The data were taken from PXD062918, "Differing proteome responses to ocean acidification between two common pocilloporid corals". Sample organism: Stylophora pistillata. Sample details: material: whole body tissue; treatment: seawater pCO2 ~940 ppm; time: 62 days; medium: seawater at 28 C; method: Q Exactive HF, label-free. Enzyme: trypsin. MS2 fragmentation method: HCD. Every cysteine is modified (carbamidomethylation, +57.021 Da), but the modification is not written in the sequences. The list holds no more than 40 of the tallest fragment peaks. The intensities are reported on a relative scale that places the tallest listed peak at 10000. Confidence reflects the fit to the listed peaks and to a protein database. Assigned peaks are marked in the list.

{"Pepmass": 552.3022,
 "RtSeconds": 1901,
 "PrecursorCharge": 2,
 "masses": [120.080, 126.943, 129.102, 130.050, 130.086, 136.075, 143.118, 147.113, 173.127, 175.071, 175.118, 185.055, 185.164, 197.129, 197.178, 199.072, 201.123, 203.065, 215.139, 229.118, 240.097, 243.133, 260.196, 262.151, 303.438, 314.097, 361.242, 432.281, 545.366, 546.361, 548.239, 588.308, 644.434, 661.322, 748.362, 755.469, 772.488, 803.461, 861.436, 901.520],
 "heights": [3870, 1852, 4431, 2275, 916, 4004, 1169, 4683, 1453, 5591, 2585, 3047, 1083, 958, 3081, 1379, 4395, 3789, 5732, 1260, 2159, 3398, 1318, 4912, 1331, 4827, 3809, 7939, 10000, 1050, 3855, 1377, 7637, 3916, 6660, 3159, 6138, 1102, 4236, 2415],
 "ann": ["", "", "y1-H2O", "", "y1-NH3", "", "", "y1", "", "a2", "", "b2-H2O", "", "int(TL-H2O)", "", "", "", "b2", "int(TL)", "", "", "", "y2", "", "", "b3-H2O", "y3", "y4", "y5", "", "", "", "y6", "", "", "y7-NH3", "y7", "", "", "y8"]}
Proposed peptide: DSEQVIATLK (prob. 0.99)
Modified residues: none; Theoretical neutral mass: 1102.5870 Da; Precursor error: +2.6 ppm; Matched intensity: 55%; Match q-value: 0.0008; Observed mass: 1102.590 Da; Order not fixed by the main ion series: D1-S2